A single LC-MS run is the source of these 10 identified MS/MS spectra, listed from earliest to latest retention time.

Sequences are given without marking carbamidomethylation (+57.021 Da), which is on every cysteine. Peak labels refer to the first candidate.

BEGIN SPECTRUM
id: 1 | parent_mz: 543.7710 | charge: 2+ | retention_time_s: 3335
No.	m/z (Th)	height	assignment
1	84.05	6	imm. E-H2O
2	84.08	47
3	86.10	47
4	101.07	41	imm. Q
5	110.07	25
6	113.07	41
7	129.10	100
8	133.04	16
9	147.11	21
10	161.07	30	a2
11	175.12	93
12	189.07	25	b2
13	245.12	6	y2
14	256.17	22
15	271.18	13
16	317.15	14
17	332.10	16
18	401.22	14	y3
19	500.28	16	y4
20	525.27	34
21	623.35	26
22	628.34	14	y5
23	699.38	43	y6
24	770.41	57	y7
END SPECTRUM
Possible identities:
1. GMQAAQVRPE, 0.99
Molecular formula: C44H75N15O15S; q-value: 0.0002; Protein: Nucleic acid cold-shock chaperone (cspA-II, Q88K29); Position in protein: 61-70; Species: Pseudomonas putida

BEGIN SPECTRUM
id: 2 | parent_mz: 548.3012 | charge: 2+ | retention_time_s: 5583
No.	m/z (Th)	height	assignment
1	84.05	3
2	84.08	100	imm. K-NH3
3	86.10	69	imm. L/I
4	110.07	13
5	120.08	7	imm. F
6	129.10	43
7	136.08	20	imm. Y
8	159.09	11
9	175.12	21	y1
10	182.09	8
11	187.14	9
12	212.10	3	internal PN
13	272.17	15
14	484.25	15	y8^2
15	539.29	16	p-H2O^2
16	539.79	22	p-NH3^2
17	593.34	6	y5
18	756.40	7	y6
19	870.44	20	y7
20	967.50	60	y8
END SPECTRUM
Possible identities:
1. KPNYTLGFR, 0.99
Molecular formula: C51H78N14O13; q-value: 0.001; Protein: Periplasmic murein D-alanyl-D-alanine endopeptidase (pbpG, Q88GD0); Position in protein: 209-217; Species: Pseudomonas putida

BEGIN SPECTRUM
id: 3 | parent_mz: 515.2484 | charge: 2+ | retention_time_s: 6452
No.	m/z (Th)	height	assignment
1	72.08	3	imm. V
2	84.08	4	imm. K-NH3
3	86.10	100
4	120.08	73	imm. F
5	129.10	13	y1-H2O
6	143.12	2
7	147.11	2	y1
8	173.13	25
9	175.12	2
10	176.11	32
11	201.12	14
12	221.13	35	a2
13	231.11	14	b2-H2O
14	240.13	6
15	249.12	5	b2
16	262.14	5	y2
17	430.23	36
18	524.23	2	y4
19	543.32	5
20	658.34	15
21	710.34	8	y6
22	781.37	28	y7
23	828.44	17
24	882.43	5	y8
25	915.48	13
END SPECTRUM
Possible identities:
1. FTASVDFDK, 0.99
Molecular formula: C47H68N10O16; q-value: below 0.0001; Protein: Argininosuccinate lyase (argH, P59618); Position in protein: 25-33; Species: Pseudomonas putida
Another precursor seems to contribute: LSGIDLPADK (2+, m/z 514.79): 201.12: b2, 430.23: y4, 543.32: y5, 658.34: y6, 828.44: y8, 915.48: y9

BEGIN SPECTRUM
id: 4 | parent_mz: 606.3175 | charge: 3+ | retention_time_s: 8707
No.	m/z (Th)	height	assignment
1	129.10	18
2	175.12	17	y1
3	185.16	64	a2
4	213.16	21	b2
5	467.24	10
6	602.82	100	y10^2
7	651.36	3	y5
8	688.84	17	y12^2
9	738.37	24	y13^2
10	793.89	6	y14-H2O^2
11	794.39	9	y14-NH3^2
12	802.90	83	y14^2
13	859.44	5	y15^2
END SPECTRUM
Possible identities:
1. VIEVGDPQRGDVMVFR, 0.90
Molecular formula: C79H129N23O24S; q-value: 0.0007; Protein: Signal peptidase I (lepB, Q88MY6); Position in protein: 119-134; Species: Pseudomonas putida

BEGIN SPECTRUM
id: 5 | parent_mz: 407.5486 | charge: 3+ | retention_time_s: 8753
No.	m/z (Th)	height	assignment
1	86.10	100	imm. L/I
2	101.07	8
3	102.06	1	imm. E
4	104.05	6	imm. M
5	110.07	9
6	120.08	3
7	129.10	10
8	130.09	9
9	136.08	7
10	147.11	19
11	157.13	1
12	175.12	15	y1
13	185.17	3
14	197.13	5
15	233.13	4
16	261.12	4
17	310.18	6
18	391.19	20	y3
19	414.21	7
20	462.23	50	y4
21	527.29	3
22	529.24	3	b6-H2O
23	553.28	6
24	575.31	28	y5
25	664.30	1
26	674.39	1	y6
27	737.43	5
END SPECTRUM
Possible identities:
1. GSLASMVIASER, 0.90
Molecular formula: C50H89N15O18S; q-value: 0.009; Protein: Succinyl-diaminopimelate desuccinylase (dapE, Q88MP5); Position in protein: 110-121; Species: Pseudomonas putida

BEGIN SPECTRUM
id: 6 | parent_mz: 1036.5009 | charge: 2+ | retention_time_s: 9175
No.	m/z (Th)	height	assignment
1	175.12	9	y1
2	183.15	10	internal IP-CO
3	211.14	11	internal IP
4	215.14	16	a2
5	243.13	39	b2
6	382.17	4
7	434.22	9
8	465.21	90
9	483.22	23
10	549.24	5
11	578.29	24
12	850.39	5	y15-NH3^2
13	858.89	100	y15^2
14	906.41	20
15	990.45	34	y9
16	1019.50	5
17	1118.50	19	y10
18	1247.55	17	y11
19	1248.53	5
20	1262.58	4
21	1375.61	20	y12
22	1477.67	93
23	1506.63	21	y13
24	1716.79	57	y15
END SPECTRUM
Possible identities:
1. ELIPLMQEQGTQEEEAAR, 0.90
Molecular formula: C86H142N24O33S; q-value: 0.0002; Protein: Sulfate transport system permease protein CysW (cysW, Q88CL1); Position in protein: 168-185; Species: Pseudomonas putida

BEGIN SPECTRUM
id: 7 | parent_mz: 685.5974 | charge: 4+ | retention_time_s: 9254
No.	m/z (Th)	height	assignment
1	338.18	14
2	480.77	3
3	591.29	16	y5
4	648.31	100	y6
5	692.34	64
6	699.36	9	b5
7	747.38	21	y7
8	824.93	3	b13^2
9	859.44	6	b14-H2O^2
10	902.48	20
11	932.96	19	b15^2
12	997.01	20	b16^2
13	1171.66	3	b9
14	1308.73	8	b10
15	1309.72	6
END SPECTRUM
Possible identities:
1. RHYEIIFLVHPDQSEQVGGMVER, 0.90
Molecular formula: C121H187N35O36S; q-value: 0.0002; Protein: Small ribosomal subunit protein bS6 (rpsF, Q88DE8); Position in protein: 2-24; Species: Pseudomonas putida

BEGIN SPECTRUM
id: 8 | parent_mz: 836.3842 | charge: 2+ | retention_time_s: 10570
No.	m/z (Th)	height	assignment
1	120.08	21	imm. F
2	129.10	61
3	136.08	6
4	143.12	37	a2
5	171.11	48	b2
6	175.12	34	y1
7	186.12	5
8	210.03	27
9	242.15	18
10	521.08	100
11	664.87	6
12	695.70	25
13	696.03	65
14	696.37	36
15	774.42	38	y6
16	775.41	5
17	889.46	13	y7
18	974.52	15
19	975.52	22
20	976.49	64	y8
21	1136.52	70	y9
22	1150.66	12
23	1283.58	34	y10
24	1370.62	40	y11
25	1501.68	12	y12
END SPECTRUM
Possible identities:
1. AVMSFCSDQMNLLR, 0.99
Molecular formula: C69H114N20O22S3; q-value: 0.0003; Protein: Phage recombinase (PP_3026, Q88IH3); Position in protein: 362-375; Species: Pseudomonas putida

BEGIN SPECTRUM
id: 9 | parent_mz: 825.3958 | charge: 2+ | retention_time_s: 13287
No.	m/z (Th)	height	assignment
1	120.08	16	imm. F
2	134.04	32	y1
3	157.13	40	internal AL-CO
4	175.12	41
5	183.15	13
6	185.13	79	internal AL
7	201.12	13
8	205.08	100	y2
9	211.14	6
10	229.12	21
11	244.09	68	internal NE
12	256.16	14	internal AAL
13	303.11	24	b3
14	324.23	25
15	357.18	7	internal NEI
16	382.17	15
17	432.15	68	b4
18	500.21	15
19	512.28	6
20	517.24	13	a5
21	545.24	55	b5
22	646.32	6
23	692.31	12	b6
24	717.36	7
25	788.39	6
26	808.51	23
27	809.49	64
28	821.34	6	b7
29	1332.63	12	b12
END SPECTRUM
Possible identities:
1. GMNEIFELQQAALAD, 0.99
Molecular formula: C71H112N18O25S; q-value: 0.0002; Protein: Ribonuclease PH (rph, Q88C89); Position in protein: 226-240; Species: Pseudomonas putida

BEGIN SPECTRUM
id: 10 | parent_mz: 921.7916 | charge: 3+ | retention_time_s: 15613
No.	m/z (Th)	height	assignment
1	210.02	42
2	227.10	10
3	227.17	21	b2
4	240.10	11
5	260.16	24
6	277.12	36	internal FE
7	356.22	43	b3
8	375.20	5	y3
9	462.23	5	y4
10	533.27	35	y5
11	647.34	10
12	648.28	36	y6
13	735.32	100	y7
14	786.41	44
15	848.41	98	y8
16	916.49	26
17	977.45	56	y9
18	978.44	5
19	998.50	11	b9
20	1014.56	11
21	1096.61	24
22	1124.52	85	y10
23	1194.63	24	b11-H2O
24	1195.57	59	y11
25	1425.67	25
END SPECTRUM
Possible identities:
1. ILEIEGLDDLTVEQAFELSDASAER, 0.99
Molecular formula: C119H191N29O46; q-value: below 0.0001; Protein: Aconitate hydratase B (acnB, Q88KF1); Position in protein: 581-605; Species: Pseudomonas putida

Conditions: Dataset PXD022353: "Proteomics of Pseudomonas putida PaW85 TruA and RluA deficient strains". Origin (species): Pseudomonas putida KT2440. Recorded for this sample: strain: PaW85 (KT2440 isogenic); material: whole cells; genotype: rluA deletion; medium: M9 glucose + casamino acids; time: mid-log phase. The digesting enzyme was trypsin. The data come from LTQ Orbitrap XL.